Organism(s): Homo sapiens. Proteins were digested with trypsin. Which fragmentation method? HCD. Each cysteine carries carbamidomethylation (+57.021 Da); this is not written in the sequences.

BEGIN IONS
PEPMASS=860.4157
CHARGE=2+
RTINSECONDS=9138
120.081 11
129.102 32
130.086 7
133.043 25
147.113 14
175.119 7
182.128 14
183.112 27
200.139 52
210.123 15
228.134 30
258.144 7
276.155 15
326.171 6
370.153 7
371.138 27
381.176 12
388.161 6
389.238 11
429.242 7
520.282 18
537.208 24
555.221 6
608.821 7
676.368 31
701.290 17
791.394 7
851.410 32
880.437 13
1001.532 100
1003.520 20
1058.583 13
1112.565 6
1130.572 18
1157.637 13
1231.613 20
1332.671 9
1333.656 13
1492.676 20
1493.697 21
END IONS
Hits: {"QVCTTEPLDGVMLEK": 0.99}
Mods: only the fixed ones | Formula: C72H122N18O26S2 | Calculated mass: 1718.8219 Da | Explained intensity: 69% | Organism: Homo sapiens | Measured neutral mass: 1718.817 Da | Order not shown by the fragments: Q1-V2, P7-L8, G10-V11
Interpreted peaks: {"129.102": "y1-H2O", "130.086": "y1-NH3", "133.043": "Imm-C(cam)", "147.113": "y1", "200.139": "a2", "210.123": "b2-H2O", "228.134": "b2", "258.144": "y2-H2O", "276.155": "y2", "326.171": "int. PLD", "370.153": "b3-H2O", "371.138": "b3-NH3", "388.161": "b3", "389.238": "y3", "520.282": "y4", "676.368": "y6", "701.290": "b6-H2O", "791.394": "y7", "851.410": "precursor-H2O 2+", "1001.532": "y9", "1112.565": "y10-H2O", "1130.572": "y10", "1231.613": "y11", "1332.671": "y12"}